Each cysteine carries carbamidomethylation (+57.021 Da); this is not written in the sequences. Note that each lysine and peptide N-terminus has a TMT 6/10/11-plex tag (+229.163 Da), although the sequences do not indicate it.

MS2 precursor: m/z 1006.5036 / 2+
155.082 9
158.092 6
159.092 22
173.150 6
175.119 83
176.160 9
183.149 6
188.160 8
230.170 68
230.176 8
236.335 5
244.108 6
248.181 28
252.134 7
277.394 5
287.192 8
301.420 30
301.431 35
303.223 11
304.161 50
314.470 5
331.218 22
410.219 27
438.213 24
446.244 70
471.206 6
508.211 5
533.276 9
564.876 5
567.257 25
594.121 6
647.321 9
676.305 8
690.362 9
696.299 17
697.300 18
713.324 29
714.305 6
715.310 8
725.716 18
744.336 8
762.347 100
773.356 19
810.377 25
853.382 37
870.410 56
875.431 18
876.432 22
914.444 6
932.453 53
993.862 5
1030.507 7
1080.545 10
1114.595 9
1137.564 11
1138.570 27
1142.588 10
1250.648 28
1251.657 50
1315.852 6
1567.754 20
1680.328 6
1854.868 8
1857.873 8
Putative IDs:
1) TDSNDLGPLPPGWEER - confident
Calculated monoisotopic mass: 2010.9850 Da | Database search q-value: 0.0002 | From protein: E3 ubiquitin-protein ligase NEDD4 (Nedd4, P46935) | Species: Mus musculus
Fragment assignments:
155.082 9 int(GP)
158.092 6 y1-NH3
159.092 22 W immonium
173.150 6 unassigned
175.119 83 y1
176.160 9 unassigned
183.149 6 unassigned
188.160 8 unassigned
230.170 68 whole tag
230.176 8 unassigned
236.335 5 unassigned
244.108 6 int(GW)
248.181 28 unassigned
252.134 7 int(PPG)
277.394 5 unassigned
287.192 8 unassigned
301.420 30 unassigned
301.431 35 unassigned
303.223 11 a1
304.161 50 y2
314.470 5 unassigned
331.218 22 b1
410.219 27 unassigned
438.213 24 int(PPGW)
446.244 70 b2
471.206 6 unassigned
508.211 5 unassigned
533.276 9 b3
564.876 5 unassigned
567.257 25 int(PPGWE)
594.121 6 unassigned
647.321 9 b4
676.305 8 y5
690.362 9 unassigned
696.299 17 int(PPGWEE)
697.300 18 unassigned
713.324 29 unassigned
714.305 6 unassigned
715.310 8 unassigned
725.716 18 unassigned
744.336 8 b5-H2O
762.347 100 b5
773.356 19 y6
810.377 25 unassigned
853.382 37 y7-NH3
870.410 56 y7
875.431 18 b6
876.432 22 unassigned
914.444 6 b7-H2O
932.453 53 b7
993.862 5 unassigned
1030.507 7 unassigned
1080.545 10 y9
1114.595 9 a9
1137.564 11 y10
1138.570 27 unassigned
1142.588 10 b9
1250.648 28 y11
1251.657 50 unassigned
1315.852 6 unassigned
1567.754 20 unassigned
1680.328 6 unassigned
1854.868 8 unassigned
1857.873 8 unassigned

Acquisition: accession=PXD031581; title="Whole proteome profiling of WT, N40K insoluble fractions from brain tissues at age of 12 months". organism=Mus musculus. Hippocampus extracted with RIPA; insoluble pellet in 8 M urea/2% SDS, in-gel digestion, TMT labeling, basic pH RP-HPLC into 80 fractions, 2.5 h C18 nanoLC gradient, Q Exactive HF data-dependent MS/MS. Sample conditions: run type: fraction series; material: hippocampus; time: 12 months of age; extract: RIPA-insoluble fraction (8 M urea, 2% SDS); tmt mix: wild type and N40K transgenic; fraction: 25. Enzyme used for proteolysis: trypsin. Spectra were recorded on Q Exactive HF using HCD fragmentation.